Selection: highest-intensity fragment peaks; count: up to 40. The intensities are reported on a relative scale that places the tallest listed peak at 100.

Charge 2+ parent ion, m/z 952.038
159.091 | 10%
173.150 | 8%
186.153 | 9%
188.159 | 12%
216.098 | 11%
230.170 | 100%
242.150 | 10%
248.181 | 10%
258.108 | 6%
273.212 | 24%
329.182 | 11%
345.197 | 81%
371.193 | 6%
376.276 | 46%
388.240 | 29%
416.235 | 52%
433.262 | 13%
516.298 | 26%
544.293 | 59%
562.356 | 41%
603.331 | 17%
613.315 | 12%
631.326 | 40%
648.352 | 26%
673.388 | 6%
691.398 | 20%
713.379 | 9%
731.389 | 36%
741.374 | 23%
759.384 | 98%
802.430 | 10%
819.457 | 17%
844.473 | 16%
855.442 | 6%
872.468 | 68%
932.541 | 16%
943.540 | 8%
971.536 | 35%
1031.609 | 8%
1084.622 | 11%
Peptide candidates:
- [+229.1629]-DAQSQLVLQEWK[+229.1629] | 99%
Chemical formula: C80[13C]8H141N19[15N]2O25; Calculated monoisotopic mass: 1902.0617 Da; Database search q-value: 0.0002; Measured neutral mass: 1902.061 Da
Explained peaks: cleaved tag = 230.170; b5 = 759.384; b1 = 345.197; b6 = 872.468; b3 = 544.293; b2 = 416.235; y1 = 376.276; y2 = 562.356; b4 = 631.326; a5 = 731.389; b7 = 971.536; a2 = 388.240; b5-H2O = 741.374; y3 = 691.398; a4 = 603.331; y4 = 819.457; y5 = 932.541; a6 = 844.473; b4-H2O = 613.315; int QS = 216.098; b8 = 1084.622; int SQL = 329.182; int QL = 242.150; imm(W) = 159.091; y4-NH3 = 802.430; y6 = 1031.609; a7 = 943.540; y3-H2O = 673.388; b6-NH3 = 855.442; int LQE = 371.193; int QE = 258.108

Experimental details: The sample material stems from Rattus norvegicus. The sample was digested using trypsin. Note that the data were acquired on Orbitrap Fusion with HCD fragmentation.